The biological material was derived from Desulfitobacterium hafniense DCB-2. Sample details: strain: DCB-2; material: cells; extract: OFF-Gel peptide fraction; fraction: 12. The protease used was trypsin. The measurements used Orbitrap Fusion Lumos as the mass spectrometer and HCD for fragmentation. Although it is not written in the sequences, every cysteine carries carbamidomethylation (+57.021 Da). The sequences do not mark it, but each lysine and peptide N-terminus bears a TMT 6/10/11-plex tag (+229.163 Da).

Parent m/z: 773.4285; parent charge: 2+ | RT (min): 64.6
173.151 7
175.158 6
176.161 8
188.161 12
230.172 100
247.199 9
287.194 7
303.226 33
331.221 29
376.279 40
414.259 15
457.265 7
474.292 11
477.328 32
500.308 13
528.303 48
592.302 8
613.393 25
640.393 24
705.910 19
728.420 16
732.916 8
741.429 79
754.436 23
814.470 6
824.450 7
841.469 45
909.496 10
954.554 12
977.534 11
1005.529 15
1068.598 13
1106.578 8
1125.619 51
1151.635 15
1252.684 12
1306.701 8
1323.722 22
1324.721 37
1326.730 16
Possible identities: {"TM(ox)NISNYTK": "50%", "TM(ox)NLSNYTK": "50%"}
Matched peaks, assuming the first: y1 at 376.279, y2 at 477.328, y3 at 640.393, y4 at 754.436, y5 at 841.469, y6 at 954.554, y7 at 1068.598, b1 at 331.221, b3 at 592.302, y5-NH3 at 824.450, y8-CH4SO at 1151.635, b2-CH4SO at 414.259, b3-CH4SO at 528.303, b5-CH4SO at 728.420, b7-CH4SO at 1005.529, b8-CH4SO at 1106.578, a1 at 303.226, precursor-CH4SO^2 at 741.429, intact tag at 230.172